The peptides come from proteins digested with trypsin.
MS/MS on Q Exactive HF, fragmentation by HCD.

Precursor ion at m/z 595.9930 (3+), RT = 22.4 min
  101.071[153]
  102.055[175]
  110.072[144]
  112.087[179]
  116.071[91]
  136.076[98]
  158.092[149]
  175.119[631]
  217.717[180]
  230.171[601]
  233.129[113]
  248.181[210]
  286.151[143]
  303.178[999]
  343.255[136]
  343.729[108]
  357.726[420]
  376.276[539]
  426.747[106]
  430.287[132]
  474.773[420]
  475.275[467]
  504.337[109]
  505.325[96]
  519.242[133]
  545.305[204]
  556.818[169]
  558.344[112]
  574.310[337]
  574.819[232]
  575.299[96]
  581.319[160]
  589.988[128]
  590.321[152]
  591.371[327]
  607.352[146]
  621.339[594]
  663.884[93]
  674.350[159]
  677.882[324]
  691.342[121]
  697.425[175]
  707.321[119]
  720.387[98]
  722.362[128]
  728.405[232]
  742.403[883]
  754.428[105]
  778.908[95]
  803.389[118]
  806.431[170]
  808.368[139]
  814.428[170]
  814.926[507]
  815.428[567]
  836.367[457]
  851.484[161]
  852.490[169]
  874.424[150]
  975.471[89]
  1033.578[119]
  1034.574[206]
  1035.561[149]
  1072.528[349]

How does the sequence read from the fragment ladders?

The precursor has m/z 595.9930 and charge 3+, which gives a neutral mass of 1784.957 Da.

y ions, from the C-terminus, starting at water plus a proton (19.018):
y1 175.119: +156.101 = R
y2 303.178: +128.059 = Q
y4 545.305: +242.127 = perhaps E + L/I (order unknown)
y5 674.350: +129.045 = E
y6 803.389: +129.039 = E
y7 874.424: +71.035 = A
y8 975.471: +101.047 = T
y9 1072.528: +97.057 = P
Subtracting the last y ion from MH+: 713.44 = residues left unassigned

The b series goes from the N-terminus, and its starting value is a proton (1.007):
b1 343.255: +342.248 = L/I with the terminal +229.16
b2 430.287: +87.032 = S
b3 558.344: +128.057 = Q

Joining the ladders at b 558.344 and y 1072.528: 156.10 = R

What the steps support is [TMT6plex]-LSQRPTAEE(242.127 Da)QR; they leave the rest open. Read L as L or I.

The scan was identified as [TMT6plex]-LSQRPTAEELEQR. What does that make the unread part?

The gap of 242.127 is LE, calculated 242.127.
Total: 1784.958 Da calculated, 1784.957 Da from the precursor.

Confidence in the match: 0.99
Peak assignments:
y1: 175.119
y2: 303.178
y4: 545.305
y5: 674.350
y6: 803.389
y7: 874.424
y8: 975.471
y9: 1072.528
y12^2: 722.362
b1: 343.255
b2: 430.287
b3: 558.344
b4^2: 357.726
b8^2: 556.818
b9^2: 621.339
b10^2: 677.882
b11^2: 742.403
b12^2: 806.431
y1-17: 158.092
y2-17: 286.151
b4-17: 697.425
parent-18^3: 589.988
parent-17^3: 590.321
imm Q: 101.071
imm E: 102.055
imm R-17: 112.087
intact tag: 230.171